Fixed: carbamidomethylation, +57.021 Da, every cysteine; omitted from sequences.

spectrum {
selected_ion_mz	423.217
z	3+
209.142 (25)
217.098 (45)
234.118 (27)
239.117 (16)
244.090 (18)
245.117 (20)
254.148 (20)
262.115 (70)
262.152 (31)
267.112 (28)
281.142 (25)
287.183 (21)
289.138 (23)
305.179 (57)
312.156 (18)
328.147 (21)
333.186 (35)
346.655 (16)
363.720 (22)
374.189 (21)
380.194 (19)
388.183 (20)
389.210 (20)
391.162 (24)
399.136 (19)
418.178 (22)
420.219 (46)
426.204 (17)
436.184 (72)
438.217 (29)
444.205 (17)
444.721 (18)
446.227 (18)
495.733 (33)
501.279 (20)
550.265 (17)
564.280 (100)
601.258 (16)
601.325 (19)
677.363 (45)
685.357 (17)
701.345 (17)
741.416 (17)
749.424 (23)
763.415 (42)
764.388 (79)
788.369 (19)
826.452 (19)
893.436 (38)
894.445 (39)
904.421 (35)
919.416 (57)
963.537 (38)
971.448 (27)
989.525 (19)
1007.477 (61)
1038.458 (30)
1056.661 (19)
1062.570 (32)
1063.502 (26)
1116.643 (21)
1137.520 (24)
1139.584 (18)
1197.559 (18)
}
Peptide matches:
- LFNESLKECK (confidence 0.99)
Modifications: only the fixed ones | Calculated mass: 1266.6278 Da | Bond coverage: 6 of 9 | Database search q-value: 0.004 | Source protein: Phosphatidylinositol 4,5-bisphosphate-binding protein SLM2 (SLM2, P53955) | Residues: 311-320 | Organism: Saccharomyces cerevisiae | Stretches of unproven order: L1-F2, E8-K10
Fragment assignments:
- 374.189: y6-NH3++
- 391.162: internal-FNE
- 418.178: y3-H2O
- 436.184: y3
- 438.217: y7-H2O++
- 444.205: internal-NESL
- 495.733: y8-NH3++
- 564.280: y4
- 677.363: y5
- 764.388: y6
- 893.436: y7
- 894.445: y7 13C
- 1007.477: y8
- 1137.520: y9-NH3

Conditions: Derived from Saccharomyces cerevisiae. Sample conditions: material: mitochondria. Digestion enzyme: trypsin. The mass spectrometer used for acquisition was impact II. Charge deconvolution was applied to those fragments whose charge was readable.